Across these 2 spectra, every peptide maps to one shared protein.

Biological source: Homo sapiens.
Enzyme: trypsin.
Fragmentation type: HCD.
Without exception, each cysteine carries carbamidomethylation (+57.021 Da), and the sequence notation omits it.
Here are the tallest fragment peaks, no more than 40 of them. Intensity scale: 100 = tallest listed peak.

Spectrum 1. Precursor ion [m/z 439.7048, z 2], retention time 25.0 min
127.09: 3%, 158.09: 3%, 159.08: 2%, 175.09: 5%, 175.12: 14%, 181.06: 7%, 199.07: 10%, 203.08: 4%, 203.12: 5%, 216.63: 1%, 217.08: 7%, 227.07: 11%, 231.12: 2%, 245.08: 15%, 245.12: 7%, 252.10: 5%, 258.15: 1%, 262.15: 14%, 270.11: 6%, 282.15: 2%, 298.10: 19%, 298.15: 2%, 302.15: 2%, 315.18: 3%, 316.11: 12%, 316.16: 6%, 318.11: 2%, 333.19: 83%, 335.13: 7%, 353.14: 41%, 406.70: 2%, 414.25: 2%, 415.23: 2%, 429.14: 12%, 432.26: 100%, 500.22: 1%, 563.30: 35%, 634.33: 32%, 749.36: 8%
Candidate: EDAMVASR (99%)
Fragment annotation: 158.09 [y1-17]; 159.08 [internal-AS]; 175.09 [internal-AM-28]; 175.12 [y1]; 203.08 [internal-AM]; 203.12 [internal-MV-28]; 216.63 [y4^2]; 217.08 [a2]; 227.07 [b2-18]; 231.12 [internal-MV]; 245.08 [b2]; 245.12 [y2-17]; 262.15 [y2]; 282.15 [y5^2]; 298.10 [b3-18]; 302.15 [internal-AMV]; 315.18 [y3-18]; 316.11 [b3]; 316.16 [y3-17]; 318.11 [internal-DAM]; 333.19 [y3]; 414.25 [y4-18]; 415.23 [y4-17]; 429.14 [b4-18]; 432.26 [y4]; 563.30 [y5]; 634.33 [y6]; 749.36 [y7]

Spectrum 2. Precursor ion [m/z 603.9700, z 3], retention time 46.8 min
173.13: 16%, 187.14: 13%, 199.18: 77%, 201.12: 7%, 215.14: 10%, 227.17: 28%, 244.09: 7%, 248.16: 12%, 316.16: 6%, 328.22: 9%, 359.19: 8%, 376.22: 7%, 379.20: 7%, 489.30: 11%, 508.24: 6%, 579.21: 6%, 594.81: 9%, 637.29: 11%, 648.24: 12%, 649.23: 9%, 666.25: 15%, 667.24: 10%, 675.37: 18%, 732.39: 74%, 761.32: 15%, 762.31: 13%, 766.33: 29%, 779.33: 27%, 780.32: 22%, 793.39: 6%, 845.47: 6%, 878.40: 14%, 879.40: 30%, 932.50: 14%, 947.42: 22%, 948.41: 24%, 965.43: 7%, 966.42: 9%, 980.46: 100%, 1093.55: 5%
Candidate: [-17.0265]-QENHSSLVSLGGEIQTK (99%)
Fragment annotation: 173.13 [internal-SL-28]; 201.12 [internal-SL]; 244.09 [internal-EN]; 248.16 [y2]; 359.19 [y3-17]; 376.22 [y3]; 489.30 [y4]; 579.21 [b5]; 648.24 [b6-18]; 649.23 [b6-17]; 666.25 [b6]; 675.37 [y6]; 732.39 [y7]; 761.32 [b7-18]; 762.31 [b7-17]; 779.33 [b7]; 845.47 [y8]; 878.40 [b8]; 932.50 [y9]; 947.42 [b9-18]; 948.41 [b9-17]; 965.43 [b9]

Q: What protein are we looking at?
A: Zinc finger protein with KRAB and SCAN domains 4 (ZKSCAN4, Q969J2).

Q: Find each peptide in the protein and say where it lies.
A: EDAMVASR (205-212), QENHSSLVSLGGEIQTK (250-266).

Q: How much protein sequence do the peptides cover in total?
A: 25 of 545 amino acid residues (5%).